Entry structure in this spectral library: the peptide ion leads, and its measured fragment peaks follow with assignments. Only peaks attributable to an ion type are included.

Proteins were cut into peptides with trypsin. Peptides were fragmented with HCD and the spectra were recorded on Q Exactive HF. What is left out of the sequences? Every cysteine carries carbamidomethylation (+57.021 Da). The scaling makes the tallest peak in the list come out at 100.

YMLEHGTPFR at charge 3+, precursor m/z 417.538
104.05 7 immonium M
110.07 49 immonium H
120.08 8 immonium F
136.08 100 immonium Y
175.12 13 y1
267.12 15 a2
348.68 4 y6-H2O 2+
357.69 32 y6 2+
413.20 5 y7-H2O 2+
419.24 12 y3
478.75 8 y8 2+
544.27 8 y9 2+
577.31 22 y5
714.36 9 y6
843.41 5 y7
Reliability: 0.99

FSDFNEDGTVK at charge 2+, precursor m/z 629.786
120.08 100 immonium F
130.09 4 y1-NH3
147.11 7 y1
203.07 3 internal SD
207.11 22 a2
217.10 5 b2-H2O
228.17 3 y2-H2O
235.11 11 b2
332.13 5 b3-H2O
350.14 6 b3
404.25 12 y4
519.28 8 y5
648.32 6 y6
762.36 12 y7
909.42 5 y8
1024.45 9 y9
1111.48 10 y10
Reliability: 0.99

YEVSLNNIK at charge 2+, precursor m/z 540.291
102.06 5 immonium E
129.10 4 y1-H2O
130.09 3 y1-NH3
136.08 100 immonium Y
147.11 5 y1
159.11 1 internal VS-CO
173.13 3 internal SL-CO
183.11 3 internal SL-H2O
187.11 2 internal VS
200.14 3 internal LN-CO
201.12 5 internal SL
211.11 1 internal EV-H2O
228.13 3 internal LN
229.09 5 internal NN
229.12 1 internal EV
260.20 2 y2
265.12 56 a2
293.11 36 b2
297.16 1 internal SLN-H2O
315.17 1 internal SLN
342.18 4 internal LNN
357.21 2 y3-NH3
374.24 4 y3
429.21 5 internal SLNN
471.25 3 y4-NH3
488.28 8 y4
601.37 5 y5
671.37 2 y6-NH3
688.40 23 y6
770.43 2 y7-NH3
787.47 28 y7
898.50 2 y8-H2O
899.49 2 y8-NH3
916.51 7 y8
Reliability: 0.99

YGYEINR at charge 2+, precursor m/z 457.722
136.08 100 immonium Y
158.09 2 y1-NH3
175.12 8 y1
193.10 9 a2
221.09 9 b2
265.12 2 internal YE-CO
272.14 4 y2-NH3
289.16 4 y2
293.11 3 internal YE
350.14 2 internal GYE
385.22 1 y3-NH3
402.25 11 y3
513.28 2 y4-H2O
531.29 12 y4
694.35 14 y5
734.35 2 y6-NH3
751.37 29 y6
Reliability: 0.99